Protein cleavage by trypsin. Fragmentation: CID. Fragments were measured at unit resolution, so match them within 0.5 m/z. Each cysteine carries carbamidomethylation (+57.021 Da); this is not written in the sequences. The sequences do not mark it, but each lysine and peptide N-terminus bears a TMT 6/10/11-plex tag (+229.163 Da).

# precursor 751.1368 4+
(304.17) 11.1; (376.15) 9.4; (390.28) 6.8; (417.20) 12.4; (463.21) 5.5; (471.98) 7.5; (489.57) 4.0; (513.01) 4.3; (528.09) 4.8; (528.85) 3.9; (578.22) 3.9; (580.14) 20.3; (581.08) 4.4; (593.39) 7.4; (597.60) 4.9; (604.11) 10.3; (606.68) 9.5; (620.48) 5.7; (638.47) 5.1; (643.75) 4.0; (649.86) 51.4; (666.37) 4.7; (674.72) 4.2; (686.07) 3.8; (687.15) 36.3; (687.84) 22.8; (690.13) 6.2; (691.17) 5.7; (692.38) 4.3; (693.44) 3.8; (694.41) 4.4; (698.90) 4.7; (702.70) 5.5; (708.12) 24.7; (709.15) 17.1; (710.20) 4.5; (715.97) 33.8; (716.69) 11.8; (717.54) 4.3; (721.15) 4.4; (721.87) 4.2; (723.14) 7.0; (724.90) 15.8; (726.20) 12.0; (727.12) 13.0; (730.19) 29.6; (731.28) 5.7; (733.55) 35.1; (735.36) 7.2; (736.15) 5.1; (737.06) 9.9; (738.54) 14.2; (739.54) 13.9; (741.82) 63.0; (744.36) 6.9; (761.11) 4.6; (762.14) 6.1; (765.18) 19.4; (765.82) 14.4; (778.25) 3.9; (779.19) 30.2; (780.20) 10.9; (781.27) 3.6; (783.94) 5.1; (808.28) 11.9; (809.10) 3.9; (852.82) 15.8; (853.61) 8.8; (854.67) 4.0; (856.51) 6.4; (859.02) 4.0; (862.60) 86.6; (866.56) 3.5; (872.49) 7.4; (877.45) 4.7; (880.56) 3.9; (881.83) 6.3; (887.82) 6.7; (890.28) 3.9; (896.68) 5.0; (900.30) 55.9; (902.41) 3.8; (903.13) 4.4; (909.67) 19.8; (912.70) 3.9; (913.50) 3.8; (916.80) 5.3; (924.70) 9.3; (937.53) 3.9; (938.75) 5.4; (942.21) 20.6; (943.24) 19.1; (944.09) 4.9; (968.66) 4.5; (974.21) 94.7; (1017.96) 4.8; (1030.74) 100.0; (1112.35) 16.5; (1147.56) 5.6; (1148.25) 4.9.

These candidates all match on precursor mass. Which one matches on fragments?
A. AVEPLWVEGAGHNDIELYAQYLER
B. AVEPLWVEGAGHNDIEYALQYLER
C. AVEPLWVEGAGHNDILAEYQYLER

Result: A, AVEPLWVEGAGHNDIELYAQYLER.

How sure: 99%
Fragment ions: y2 = 304.17, y3 = 417.20, y4 = 580.14, y5 = 708.12, y6 = 779.19, y7 = 942.21, y16^2 = 924.70, b12^2 = 738.54, b14^2 = 852.82, b15^2 = 909.67, b16^2 = 974.21, b17^2 = 1030.74, b18^2 = 1112.35, b15-H2O^2 = 900.30, y4 13C = 581.08, y6 13C = 780.20